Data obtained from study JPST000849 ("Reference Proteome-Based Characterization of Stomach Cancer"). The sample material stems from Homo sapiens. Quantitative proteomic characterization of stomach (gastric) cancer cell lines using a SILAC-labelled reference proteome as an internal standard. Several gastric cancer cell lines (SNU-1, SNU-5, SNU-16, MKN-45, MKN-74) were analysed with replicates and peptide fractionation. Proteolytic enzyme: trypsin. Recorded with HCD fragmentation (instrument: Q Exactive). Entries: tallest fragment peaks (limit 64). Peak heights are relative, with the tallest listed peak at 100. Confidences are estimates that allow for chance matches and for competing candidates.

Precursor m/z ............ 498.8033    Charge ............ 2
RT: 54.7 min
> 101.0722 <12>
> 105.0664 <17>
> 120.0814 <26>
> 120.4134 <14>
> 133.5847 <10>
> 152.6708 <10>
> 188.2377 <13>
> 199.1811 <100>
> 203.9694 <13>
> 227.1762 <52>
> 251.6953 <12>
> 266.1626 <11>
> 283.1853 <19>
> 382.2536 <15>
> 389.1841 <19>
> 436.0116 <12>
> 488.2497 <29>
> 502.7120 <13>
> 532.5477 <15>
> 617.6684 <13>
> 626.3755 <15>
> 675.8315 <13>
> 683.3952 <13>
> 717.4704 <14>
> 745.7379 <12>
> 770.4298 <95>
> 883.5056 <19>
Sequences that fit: {"ILSGPFVQK(+8)": 0.99}
PTMs: a heavy SILAC label on K9; Formula: C41[13C]6H77N9[15N]2O12; Calculated monoisotopic mass: 995.5895 Da; Mass error: +2.5 ppm; Intensity explained: 65%; Bonds covered: 6 of 8; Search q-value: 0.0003; Protein: Trifunctional purine biosynthetic protein adenosine-3 (GART, P22102); Residues: 898-906; Species: Homo sapiens
Peak annotations: Q immonium 101.0722, F immonium 120.0814, a_2 199.1811, b_2 227.1762, y_2-NH3 266.1626, y_2 283.1853, y_3 382.2536, int SGPF 389.1841, y_5 626.3755, y_6 683.3952, y_7 770.4298, y_8 883.5056